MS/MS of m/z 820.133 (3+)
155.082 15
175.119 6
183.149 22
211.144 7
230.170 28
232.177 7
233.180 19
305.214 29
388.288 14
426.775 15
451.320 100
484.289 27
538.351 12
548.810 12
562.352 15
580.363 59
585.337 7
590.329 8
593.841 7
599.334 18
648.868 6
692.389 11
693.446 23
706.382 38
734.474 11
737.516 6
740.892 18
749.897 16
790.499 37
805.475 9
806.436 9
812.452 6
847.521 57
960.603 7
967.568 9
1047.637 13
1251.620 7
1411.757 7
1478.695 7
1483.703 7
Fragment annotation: 451.32 y1, 580.36 y2, 693.45 y3, 790.50 y4, 847.52 y5, 960.60 y6, 1047.64 y7, 737.52 b1, 426.78 b2^2, 967.57 b3, 484.29 b3^2, 548.81 b4^2, 599.33 b5^2, 648.87 b6^2, 1411.76 b7, 706.38 b7^2, 749.90 b8^2, 806.44 b9^2, 562.35 y2-18, 590.33 b5-18^2, 740.89 b8-18^2, 155.08 internal-GP, 183.15 internal-PL-28, 211.14 internal-PL, 305.21 whole tag
Shortlist:
1. (+304.21)-K(+304.21)DDETVDSLGPLEK(+304.21) - almost certain
PTMs: a TMTpro tag on the N-terminus, a TMTpro tag on K1 and a TMTpro tag on K14; Matched intensity: 78%; Bonds covered: 13 of 13; Source protein: Cell division cycle 23 (Cdc23, A0A8I6AB31); Location: 130-143; Protein's organism: Rattus norvegicus; Neutral mass: 2457.377 Da; Order taken from the database: none

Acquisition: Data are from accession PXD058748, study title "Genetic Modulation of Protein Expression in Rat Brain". The specimen is from Rattus norvegicus. Sample conditions: material: whole brain. Digestion protease: trypsin. Fragmentation was carried out by HCD, with Orbitrap Fusion as the instrument.